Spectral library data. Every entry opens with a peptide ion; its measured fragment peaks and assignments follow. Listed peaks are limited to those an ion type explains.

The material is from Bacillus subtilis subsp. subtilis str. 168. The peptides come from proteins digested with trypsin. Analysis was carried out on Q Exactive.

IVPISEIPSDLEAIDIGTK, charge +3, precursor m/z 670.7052
mz = 1258.655 h = 39.55 ion = y12
mz = 1240.646 h = 4.73 ion = y12-H2O
mz = 1161.607 h = 16.05 ion = y11
mz = 1074.569 h = 9.67 ion = y10
mz = 959.537 h = 12.40 ion = y9
mz = 846.458 h = 58.40 ion = y8
mz = 828.444 h = 11.13 ion = y8-H2O
mz = 752.458 h = 9.69 ion = b7
mz = 717.414 h = 90.28 ion = y7
mz = 646.378 h = 48.02 ion = y6
mz = 639.373 h = 11.27 ion = b6
mz = 629.835 h = 7.65 ion = y12++
mz = 621.358 h = 5.35 ion = b6-H2O
mz = 613.281 h = 4.61 ion = int(PSDLEA)
mz = 540.304 h = 90.33 ion = int(PISEI)
mz = 533.293 h = 49.73 ion = y5
mz = 429.198 h = 3.73 ion = int(DLEA)
mz = 427.219 h = 100.00 ion = int(PISE)
mz = 418.267 h = 54.88 ion = y4
mz = 413.203 h = 13.42 ion = int(IPSD)
mz = 399.223 h = 8.57 ion = int(IDIG)
mz = 358.161 h = 3.51 ion = int(DLE)
mz = 330.167 h = 21.75 ion = int(ISE)
mz = 312.155 h = 4.54 ion = int(ISE-H2O)
mz = 305.182 h = 47.19 ion = y3
mz = 300.156 h = 6.14 ion = int(AID)
mz = 300.119 h = 53.52 ion = int(PSD)
mz = 298.176 h = 20.52 ion = int(PIS)
mz = 282.108 h = 27.66 ion = int(PSD-H2O)
mz = 280.166 h = 6.15 ion = int(PIS-H2O)
mz = 248.161 h = 12.41 ion = y2
mz = 243.134 h = 13.01 ion = int(EI)
mz = 229.119 h = 11.43 ion = int(DL)
mz = 217.082 h = 10.13 ion = int(SE)
mz = 215.140 h = 7.06 ion = int(EI-CO)
mz = 213.160 h = 37.87 ion = b2
mz = 211.144 h = 27.47 ion = int(PI)
mz = 201.123 h = 16.17 ion = y4-NH3++
mz = 185.165 h = 91.50 ion = a2
mz = 185.092 h = 10.08 ion = int(PS)
mz = 183.149 h = 47.75 ion = int(PI-CO)
mz = 157.098 h = 9.46 ion = int(PS-CO)
mz = 147.113 h = 13.78 ion = y1
mz = 130.087 h = 5.97 ion = y1-NH3
mz = 129.102 h = 8.57 ion = y1-H2O
mz = 102.055 h = 19.19 ion = imm(E)
Estimated confidence: 99%